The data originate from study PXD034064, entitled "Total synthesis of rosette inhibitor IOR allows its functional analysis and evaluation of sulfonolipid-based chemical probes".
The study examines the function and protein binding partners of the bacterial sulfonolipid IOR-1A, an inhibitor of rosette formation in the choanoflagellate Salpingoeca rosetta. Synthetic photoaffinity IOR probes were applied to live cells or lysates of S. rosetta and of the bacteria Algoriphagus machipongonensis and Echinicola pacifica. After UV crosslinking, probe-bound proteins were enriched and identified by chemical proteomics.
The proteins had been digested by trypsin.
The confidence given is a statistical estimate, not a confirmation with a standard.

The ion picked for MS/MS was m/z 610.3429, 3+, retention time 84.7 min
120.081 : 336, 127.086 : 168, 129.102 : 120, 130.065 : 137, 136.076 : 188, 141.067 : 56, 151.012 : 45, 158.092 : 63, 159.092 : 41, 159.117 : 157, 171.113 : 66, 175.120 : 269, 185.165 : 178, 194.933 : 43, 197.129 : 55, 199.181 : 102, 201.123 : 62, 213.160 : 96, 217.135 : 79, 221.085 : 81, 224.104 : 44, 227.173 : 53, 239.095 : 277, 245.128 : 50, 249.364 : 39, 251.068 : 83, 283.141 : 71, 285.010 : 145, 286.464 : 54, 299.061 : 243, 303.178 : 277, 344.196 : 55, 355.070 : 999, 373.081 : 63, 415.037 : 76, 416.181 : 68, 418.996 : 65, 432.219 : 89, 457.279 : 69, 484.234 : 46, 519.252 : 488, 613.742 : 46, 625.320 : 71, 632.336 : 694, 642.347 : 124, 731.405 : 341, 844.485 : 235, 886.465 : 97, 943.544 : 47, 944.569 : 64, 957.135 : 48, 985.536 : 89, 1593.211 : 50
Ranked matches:
1. LLDK[Carbamyl]EPFVLVISEQR (more likely than not)
2. [Carbamyl]-LLDKEPFVLVISEQR (less likely)
Source protein: Cystathionine beta-synthase (PTSG_07374, F2UII3)
Species: Salpingoeca rosetta
Precursor neutral mass: 1828.007 Da
Fragment ions under the best match: Imm-F at 120.081 | y1-NH3 at 158.092 | y1 at 175.120 | internal VL-CO at 185.165 | a2 at 199.181 | internal IS at 201.123 | internal VL at 213.160 | internal PF-CO at 217.135 | b2 at 227.173 | internal PF at 245.128 | y2 at 303.178 | internal PFV at 344.196 | internal DK[Carbamyl]E at 416.181 | y3 at 432.219 | internal PFVL at 457.279 | y4 at 519.252 | b5-NH3 at 625.320 | y5 at 632.336 | b5 at 642.347 | y6 at 731.405 | y7 at 844.485 | b7 at 886.465 | y8 at 943.544 | b8 at 985.536